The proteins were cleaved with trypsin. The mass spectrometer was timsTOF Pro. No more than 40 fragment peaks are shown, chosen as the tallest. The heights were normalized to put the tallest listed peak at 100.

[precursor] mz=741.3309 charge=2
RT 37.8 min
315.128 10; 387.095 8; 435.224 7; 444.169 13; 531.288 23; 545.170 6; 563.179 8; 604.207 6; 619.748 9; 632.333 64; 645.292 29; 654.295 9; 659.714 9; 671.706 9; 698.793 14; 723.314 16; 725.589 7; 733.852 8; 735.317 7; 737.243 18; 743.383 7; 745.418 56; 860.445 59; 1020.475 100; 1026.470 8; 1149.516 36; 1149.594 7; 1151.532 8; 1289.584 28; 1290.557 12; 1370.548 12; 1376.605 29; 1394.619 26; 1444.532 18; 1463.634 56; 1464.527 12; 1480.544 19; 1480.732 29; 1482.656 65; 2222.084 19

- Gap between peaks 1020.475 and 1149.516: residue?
  A residue mass of 129.043, that of glutamate (E), matches the observed gap of 129.041.

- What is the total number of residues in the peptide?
  A total of 13 residues.

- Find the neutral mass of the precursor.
  1480.647 Da, from (m/z − 1.00728) × 2.

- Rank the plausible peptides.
  SSGTEC[Carbamidomethyl]DLTNELR - 0.99

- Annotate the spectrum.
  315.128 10 b4-H2O; 387.095 8 none; 435.224 7 none; 444.169 13 b5-H2O; 531.288 23 y4; 545.170 6 none; 563.179 8 none; 604.207 6 b6-H2O; 619.748 9 none; 632.333 64 y5; 645.292 29 y11-H2O++; 654.295 9 y11++; 659.714 9 none; 671.706 9 none; 698.793 14 none; 723.314 16 none; 725.589 7 none; 733.852 8 none; 735.317 7 none; 737.243 18 b7; 743.383 7 none; 745.418 56 y6; 860.445 59 y7; 1020.475 100 y8; 1026.470 8 none; 1149.516 36 y9; 1149.594 7 none; 1151.532 8 none; 1289.584 28 y11-H2O; 1290.557 12 y11-NH3; 1370.548 12 none; 1376.605 29 y12-H2O; 1394.619 26 y12; 1444.532 18 none; 1463.634 56 none; 1464.527 12 none; 1480.544 19 none; 1480.732 29 none; 1482.656 65 none; 2222.084 19 none